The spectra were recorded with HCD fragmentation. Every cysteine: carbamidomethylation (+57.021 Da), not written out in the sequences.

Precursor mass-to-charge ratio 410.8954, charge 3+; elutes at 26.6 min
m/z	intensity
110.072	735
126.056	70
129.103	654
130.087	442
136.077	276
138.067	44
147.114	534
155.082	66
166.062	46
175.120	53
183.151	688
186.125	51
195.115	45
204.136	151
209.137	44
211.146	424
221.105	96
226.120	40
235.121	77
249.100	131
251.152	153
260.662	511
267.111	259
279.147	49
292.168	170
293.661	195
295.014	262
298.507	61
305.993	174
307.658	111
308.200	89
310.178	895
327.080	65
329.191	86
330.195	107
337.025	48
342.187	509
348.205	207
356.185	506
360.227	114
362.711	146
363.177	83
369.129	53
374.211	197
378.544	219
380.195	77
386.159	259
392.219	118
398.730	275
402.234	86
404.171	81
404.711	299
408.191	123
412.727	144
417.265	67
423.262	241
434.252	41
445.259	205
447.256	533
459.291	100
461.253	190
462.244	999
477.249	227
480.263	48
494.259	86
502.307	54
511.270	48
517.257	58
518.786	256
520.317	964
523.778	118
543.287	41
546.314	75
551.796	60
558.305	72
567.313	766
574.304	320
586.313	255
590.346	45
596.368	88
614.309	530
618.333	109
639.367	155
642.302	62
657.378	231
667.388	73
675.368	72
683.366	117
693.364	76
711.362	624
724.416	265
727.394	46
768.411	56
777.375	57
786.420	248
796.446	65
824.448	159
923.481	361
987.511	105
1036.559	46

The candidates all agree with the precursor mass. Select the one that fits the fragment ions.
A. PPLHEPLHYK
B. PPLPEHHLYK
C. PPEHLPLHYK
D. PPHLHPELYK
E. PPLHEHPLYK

E fits best.

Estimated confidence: 0.99
Ion assignments: 462.24 (y7++); 520.32 (y4); 310.18 (y2); 567.31 (y9++); 110.07 (H immonium); 183.15 (internal PL-CO); 129.10 (y1-H2O); 711.36 (b6); 147.11 (y1); 614.31 (internal PLHEH); 260.66 (y4++); 356.19 (b6++); 130.09 (y1-NH3); 211.15 (internal PL); 923.48 (y7); 574.30 (b5); 404.71 (b7++); 136.08 (Y immonium); 267.11 (internal HE); 386.16 (internal HEH-H2O); 518.79 (y8++); 786.42 (y6); 423.26 (y3); 657.38 (y5); 477.25 (internal PLHE); 378.54 (y9+++); 348.21 (internal PLH); 445.26 (b4); 374.21 (internal PLY); 461.25 (b8++); 292.17 (y2-H2O); 251.15 (internal LH); 249.10 (internal HE-H2O); 683.37 (a6); 308.20 (b3); 329.19 (y5++); 404.17 (internal HEH); 380.20 (internal LHE); 235.12 (internal HP); 558.31 (y9-H2O++); 417.27 (a4); 517.26 (internal LHEH); 768.41 (y6-H2O); 502.31 (y4-H2O); 511.27 (internal HPLY); 1036.56 (y8); 195.12 (b2)
Another precursor seems to contribute: PGAHVGVGK, charge 2, m/z 411.24; its peaks: 155.08 (b2); 204.14 (y2); 226.12 (b3); 360.23 (y4); 363.18 (b4); 724.42 (y8)